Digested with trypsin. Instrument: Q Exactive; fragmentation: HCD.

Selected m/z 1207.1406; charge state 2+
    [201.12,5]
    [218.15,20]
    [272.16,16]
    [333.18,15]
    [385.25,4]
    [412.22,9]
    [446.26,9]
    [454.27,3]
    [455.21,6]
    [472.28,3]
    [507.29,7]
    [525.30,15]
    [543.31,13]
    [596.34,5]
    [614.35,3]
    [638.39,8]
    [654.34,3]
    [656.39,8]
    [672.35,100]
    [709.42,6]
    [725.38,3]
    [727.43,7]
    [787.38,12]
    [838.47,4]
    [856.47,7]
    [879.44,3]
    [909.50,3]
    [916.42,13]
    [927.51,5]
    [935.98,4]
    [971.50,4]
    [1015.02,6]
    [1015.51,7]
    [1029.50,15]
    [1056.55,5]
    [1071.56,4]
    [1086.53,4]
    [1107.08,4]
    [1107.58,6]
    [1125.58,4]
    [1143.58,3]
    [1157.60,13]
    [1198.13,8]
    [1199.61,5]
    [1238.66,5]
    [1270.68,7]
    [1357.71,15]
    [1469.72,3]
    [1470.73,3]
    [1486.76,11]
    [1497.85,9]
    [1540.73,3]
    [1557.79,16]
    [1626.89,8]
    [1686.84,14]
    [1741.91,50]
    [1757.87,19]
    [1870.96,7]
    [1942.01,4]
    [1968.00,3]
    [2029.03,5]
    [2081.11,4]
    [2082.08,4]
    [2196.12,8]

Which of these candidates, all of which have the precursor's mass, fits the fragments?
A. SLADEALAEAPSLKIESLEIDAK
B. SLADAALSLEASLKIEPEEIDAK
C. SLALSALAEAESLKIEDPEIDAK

Chosen: C (SLALSALAEAESLKIEDPEIDAK).

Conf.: very strong, 99%
Ions assigned: 201.12 b2+, 218.15 y2+, 272.16 b3+, 333.18 y3+, 385.25 b4+, 446.26 y4+, 454.27 b5-H2O+, 455.21 IEDP internal, 525.30 b6-H2O+, 543.31 b6+, 638.39 b7-H2O+, 654.34 y6-H2O+, 656.39 b7+, 672.35 y6+, 709.42 b8-H2O+, 727.43 b8+, 787.38 y7+, 838.47 b9-H2O+, 856.47 b9+, 879.44 y16++, 909.50 b10-H2O+, 916.42 y8+, 927.51 b10+, 935.98 y17++, 971.50 y18++, 1015.02 y19++, 1029.50 y9+, 1056.55 b11+, 1071.56 y20++, 1107.08 y21++, 1107.58 y21++ 13C, 1125.58 b12-H2O+, 1143.58 b12+, 1157.60 y10+, 1198.13 prec-H2O++, 1238.66 b13-H2O+, 1270.68 y11+, 1357.71 y12+, 1469.72 y13-NH3+, 1470.73 y13-NH3+ 13C, 1486.76 y13+, 1497.85 b15+, 1557.79 y14+, 1626.89 b16+, 1686.84 y15+, 1741.91 b17+, 1757.87 y16+, 1870.96 y17+, 1942.01 y18+, 1968.00 b19+, 2029.03 y19+, 2081.11 b20+, 2196.12 b21+